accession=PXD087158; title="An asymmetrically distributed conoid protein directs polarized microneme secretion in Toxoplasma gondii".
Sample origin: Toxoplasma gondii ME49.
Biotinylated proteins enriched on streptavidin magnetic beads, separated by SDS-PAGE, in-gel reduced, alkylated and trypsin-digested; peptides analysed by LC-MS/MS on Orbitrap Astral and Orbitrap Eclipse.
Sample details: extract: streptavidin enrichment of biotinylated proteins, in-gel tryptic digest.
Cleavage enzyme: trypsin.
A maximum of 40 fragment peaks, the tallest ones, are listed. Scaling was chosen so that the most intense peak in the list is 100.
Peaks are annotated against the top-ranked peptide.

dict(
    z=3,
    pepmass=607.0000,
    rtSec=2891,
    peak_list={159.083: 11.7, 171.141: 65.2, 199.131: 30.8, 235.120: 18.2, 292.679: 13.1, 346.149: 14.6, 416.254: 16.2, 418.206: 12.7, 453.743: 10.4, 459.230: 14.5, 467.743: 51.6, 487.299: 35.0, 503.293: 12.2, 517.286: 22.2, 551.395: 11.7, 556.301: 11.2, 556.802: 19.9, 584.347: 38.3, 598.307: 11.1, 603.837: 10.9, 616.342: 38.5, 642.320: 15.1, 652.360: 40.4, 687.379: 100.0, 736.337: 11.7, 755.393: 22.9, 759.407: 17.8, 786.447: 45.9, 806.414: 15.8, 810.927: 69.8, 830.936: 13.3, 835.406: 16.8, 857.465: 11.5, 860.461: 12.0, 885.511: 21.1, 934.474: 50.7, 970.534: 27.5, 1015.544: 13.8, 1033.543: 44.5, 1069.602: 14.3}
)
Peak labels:
m/z 687.379: y6
m/z 810.927: y15^2
m/z 467.743: b9^2
m/z 934.474: b9
m/z 786.447: y7
m/z 1033.543: b10
m/z 652.360: y12-NH3^2
m/z 616.342: y5
m/z 487.299: y4
m/z 885.511: y8
m/z 806.414: b8
m/z 459.230: b9-NH3^2
m/z 860.461: y16^2
Suggested sequence: VVGQDHAVQVVAEAIQR (99%)
Modified residues: none
Monoisotopic mass: 1817.9748 Da
Matched intensity: 52%
Cleavages seen: 8 of 16
From protein: ClpB, putative (TGME49_275690, S8FDW1)